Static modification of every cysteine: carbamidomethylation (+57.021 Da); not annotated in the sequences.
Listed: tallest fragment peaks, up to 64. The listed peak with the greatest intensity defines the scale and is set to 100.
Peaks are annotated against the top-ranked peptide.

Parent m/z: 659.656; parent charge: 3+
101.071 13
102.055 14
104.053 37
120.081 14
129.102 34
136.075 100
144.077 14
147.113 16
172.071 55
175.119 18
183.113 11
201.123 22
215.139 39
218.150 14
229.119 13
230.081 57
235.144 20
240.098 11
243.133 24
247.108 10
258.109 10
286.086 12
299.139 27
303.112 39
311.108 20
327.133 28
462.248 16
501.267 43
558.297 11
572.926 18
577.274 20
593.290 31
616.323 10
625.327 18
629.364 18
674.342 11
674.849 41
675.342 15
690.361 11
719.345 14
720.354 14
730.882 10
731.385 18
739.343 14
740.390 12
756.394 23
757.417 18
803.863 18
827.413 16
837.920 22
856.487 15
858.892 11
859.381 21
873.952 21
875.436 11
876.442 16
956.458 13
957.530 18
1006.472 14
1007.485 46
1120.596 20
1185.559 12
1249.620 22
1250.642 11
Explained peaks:
  147.113 y1
  218.150 y2
  501.267 y5
  629.364 y6
  757.417 y7
  856.487 y8
  957.530 y9
  1120.596 y10
  625.327 y11++
  674.849 y12++
  756.394 y13++
  837.920 y14++
  172.071 b2
  303.112 b3
  129.102 y1-H2O
  201.123 y2-NH3
  740.390 y7-NH3
  616.323 y11-H2O++
  286.086 b3-NH3
  144.077 a2
  229.119 VE internal
  240.098 GEA-H2O internal
  258.109 GEA internal
  299.139 YY-CO internal
  327.133 YY internal
  101.071 Q immonium
  102.055 E immonium
  104.053 M immonium
  136.075 Y immonium
Proposed sequence: NGMYYVEYTVQKPGEAK
Chance of being right: 0.90
Modifications: none
Calculated monoisotopic mass: 1975.9350 Da
Matched intensity: 52%
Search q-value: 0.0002
Source protein: inorganic diphosphatase (AXG93_2210s1200, A0A176VZA4)
Residues: 230-246
Taxon: Marchantia polymorpha
Stretches of unproven order: N1-G2, P13-E15

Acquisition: Species: Marchantia polymorpha. Sample conditions: run type: fraction series; material: thallus with rhizoids; pooled conditions: Tak-1, Tak-2, Mpfer-1, Mpmri-1; extract: strong cation exchange fractionation; fraction: SCX fraction 7. Enzyme: trypsin. Instrument = Q Exactive Plus; fragmentation = HCD.